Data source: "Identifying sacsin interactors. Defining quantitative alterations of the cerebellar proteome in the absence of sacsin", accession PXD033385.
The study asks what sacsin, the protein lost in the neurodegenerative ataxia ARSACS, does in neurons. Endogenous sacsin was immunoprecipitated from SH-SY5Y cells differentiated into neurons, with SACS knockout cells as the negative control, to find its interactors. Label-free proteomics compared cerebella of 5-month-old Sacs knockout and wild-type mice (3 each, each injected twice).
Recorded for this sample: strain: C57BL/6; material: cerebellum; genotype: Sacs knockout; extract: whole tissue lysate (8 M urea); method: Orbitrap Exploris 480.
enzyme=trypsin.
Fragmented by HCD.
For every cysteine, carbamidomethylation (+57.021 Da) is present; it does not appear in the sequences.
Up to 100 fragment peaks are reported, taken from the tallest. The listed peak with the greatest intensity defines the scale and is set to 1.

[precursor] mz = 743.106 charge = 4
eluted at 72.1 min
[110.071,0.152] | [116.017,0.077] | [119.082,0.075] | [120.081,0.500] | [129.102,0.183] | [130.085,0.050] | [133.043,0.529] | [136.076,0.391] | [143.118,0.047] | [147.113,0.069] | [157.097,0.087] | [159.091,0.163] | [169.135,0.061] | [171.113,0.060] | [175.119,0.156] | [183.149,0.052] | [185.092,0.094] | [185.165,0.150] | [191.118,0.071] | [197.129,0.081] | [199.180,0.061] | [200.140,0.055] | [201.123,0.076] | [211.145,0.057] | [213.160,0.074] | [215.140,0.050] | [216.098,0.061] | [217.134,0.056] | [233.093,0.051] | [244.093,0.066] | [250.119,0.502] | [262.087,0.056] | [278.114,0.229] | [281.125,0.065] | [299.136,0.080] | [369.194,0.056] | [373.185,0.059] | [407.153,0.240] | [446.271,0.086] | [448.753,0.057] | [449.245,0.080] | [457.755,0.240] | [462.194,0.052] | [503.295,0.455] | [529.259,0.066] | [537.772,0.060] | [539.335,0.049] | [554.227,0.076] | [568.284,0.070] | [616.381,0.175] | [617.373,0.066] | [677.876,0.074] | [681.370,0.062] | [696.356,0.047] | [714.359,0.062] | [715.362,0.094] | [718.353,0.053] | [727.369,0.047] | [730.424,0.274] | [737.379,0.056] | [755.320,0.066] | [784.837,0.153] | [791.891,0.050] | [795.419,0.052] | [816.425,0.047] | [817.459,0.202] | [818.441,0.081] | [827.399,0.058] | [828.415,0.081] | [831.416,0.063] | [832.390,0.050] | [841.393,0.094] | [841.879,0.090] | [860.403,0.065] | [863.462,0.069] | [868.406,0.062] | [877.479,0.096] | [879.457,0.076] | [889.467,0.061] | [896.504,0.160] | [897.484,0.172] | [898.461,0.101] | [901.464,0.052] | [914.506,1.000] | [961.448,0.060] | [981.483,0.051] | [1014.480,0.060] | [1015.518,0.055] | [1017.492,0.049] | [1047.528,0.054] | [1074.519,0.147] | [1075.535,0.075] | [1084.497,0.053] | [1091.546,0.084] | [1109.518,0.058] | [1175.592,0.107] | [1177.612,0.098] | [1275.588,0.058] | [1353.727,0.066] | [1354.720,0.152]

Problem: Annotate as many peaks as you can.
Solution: [(110.071, "imm H"), (120.081, "imm F"), (133.043, "imm C(cam)"), (136.076, "imm Y"), (143.118, "LG-CO internal"), (157.097, "PS-CO internal"), (159.091, "imm W"), (171.113, "LG internal"), (175.119, "y1"), (185.092, "PS internal"), (197.129, "LT-H2O internal"), (215.140, "LT internal"), (216.098, "GTG internal"), (250.119, "a2"), (262.087, "TC internal"), (278.114, "b2"), (281.125, "PSN-H2O internal"), (299.136, "PSN internal"), (407.153, "b3"), (446.271, "y4"), (448.753, "y9-H2O²⁺"), (449.245, "y9-NH3²⁺"), (457.755, "y9²⁺"), (503.295, "y5"), (529.259, "y10-NH3²⁺"), (537.772, "y10²⁺"), (554.227, "b4"), (568.284, "PHLGY internal"), (616.381, "y6"), (681.370, "PHLGYI internal"), (730.424, "y7"), (784.837, "b12²⁺"), (817.459, "y8"), (841.393, "b13²⁺"), (896.504, "y9-H2O"), (897.484, "y9-NH3"), (914.506, "y9"), (1074.519, "y10"), (1175.592, "y11")]

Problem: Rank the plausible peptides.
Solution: NYEFM(ox)WNPHLGYILTCPSNLGTGLR (confident, 99%)

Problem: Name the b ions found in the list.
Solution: b2, b3, b4, b12 and b13.

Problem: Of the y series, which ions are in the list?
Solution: y1, y4, y5, y6, y7, y8, y9, y10 and y11.

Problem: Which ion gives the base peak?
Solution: That peak, m/z 914.506, is y9: the last 9 residues (PSNLGTGLR), charge 1+.